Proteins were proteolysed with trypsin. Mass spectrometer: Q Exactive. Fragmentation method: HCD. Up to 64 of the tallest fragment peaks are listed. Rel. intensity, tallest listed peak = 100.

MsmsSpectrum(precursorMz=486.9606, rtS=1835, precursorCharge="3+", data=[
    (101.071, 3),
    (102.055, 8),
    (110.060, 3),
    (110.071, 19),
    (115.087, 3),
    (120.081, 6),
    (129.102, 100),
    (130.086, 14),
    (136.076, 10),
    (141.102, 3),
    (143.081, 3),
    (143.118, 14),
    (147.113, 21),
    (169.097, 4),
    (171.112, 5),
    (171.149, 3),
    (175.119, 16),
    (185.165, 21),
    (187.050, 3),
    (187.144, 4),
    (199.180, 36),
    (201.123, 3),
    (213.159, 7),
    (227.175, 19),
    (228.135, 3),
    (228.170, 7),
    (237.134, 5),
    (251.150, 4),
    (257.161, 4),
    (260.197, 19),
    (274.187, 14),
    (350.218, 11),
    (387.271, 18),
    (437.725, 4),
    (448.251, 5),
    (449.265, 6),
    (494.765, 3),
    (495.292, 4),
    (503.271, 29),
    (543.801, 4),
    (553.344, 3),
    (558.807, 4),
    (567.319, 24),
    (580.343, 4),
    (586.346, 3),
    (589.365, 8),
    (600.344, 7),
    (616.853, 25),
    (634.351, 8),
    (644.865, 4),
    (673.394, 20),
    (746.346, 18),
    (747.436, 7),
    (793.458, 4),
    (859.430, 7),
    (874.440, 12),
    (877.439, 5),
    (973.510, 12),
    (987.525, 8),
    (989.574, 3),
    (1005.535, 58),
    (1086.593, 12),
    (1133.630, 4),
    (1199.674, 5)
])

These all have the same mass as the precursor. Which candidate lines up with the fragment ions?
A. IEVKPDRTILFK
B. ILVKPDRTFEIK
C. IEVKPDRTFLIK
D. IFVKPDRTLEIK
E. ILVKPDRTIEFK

B, i.e. ILVKPDRTFEIK. Per candidate, the matched b and y ions number 4 for A, 12 for B, 10 for C, 5 for D and 9 for E.

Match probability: 0.99
Ion assignments: 102.055 Imm-E; 120.081 Imm-F; 129.102 y1-H2O; 130.086 y1-NH3; 147.113 y1; 185.165 int LV-CO; 199.180 a2; 213.159 int LV; 227.175 b2; 228.170 int VK; 260.197 y2; 449.265 y11^3; 503.271 y8^2; 558.807 y9-NH3^2; 567.319 y9^2; 600.344 b10^2; 616.853 y10^2; 673.394 y11^2; 746.346 int PDRTFE; 793.458 y6; 987.525 y8-H2O; 1005.535 y8; 1133.630 y9; 1199.674 b10